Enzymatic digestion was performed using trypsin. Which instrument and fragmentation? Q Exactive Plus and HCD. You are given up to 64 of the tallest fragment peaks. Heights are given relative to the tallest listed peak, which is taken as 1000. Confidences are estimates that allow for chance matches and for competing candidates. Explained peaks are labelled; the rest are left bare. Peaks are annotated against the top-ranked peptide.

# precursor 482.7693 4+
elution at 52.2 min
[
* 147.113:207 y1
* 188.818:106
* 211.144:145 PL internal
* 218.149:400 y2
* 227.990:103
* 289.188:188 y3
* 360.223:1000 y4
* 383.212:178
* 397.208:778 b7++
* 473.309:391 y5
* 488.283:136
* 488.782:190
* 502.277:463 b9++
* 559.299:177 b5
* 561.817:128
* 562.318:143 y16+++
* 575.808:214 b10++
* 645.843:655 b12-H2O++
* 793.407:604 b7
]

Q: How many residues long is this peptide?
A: 18 residues long.

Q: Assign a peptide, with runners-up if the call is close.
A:
  SRPFAPHPLFASFIAAAK 99%

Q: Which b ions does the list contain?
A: b5, b7, b9 and b10.

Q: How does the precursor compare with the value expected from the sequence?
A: The m/z should be 482.7690 in theory, so the error is +0.7 ppm.

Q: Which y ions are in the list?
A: y1, y2, y3, y4, y5 and y16.

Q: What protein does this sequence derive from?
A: CTP synthase (pyrG, B8GW64), residues 527 to 544.